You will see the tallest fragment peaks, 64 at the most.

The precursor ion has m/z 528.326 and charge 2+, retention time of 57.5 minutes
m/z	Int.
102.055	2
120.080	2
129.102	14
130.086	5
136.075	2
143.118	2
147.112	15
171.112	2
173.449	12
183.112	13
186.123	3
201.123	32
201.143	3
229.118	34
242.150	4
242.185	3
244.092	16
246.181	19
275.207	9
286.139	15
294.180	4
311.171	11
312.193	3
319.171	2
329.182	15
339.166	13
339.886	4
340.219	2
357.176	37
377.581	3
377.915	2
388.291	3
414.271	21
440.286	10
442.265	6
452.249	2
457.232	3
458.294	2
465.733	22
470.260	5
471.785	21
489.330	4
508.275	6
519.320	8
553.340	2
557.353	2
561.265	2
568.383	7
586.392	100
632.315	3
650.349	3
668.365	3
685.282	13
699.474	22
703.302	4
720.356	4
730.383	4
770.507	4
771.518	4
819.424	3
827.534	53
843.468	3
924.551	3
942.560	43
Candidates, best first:
1) IDGAIPTIKK, 99%
Elemental formula: C48H86N12O14; Bond coverage: 8 of 9; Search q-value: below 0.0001; Order not shown by the fragments: P6-T7
Fragment ions: 147.112 = y1 | 275.207 = y2 | 388.291 = y3 | 586.392 = y5 | 699.474 = y6 | 770.507 = y7 | 827.534 = y8 | 414.271 = y8^2 | 942.560 = y9 | 471.785 = y9^2 | 229.118 = b2 | 286.139 = b3 | 357.176 = b4 | 470.260 = b5 | 668.365 = b7 | 129.102 = y1-18 | 130.086 = y1-17 | 568.383 = y5-18 | 924.551 = y9-18 | 339.166 = b4-18 | 452.249 = b5-18 | 650.349 = b7-18 | 201.123 = a2 | 329.182 = a4 | 442.265 = a5 | 519.320 = precursor-18^2 | 242.150 = internal GAI | 242.185 = internal IK | 244.092 = internal DGA | 294.180 = internal IPT-18 | 312.193 = internal IPT | 440.286 = internal PTIK

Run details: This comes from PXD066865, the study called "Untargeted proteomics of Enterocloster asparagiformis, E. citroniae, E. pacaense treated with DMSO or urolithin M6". Sample conditions: material: cell lysate; treatment: vehicle (DMSO); time: 4 h. Protein cleavage by trypsin. Analysis was carried out on Orbitrap Fusion.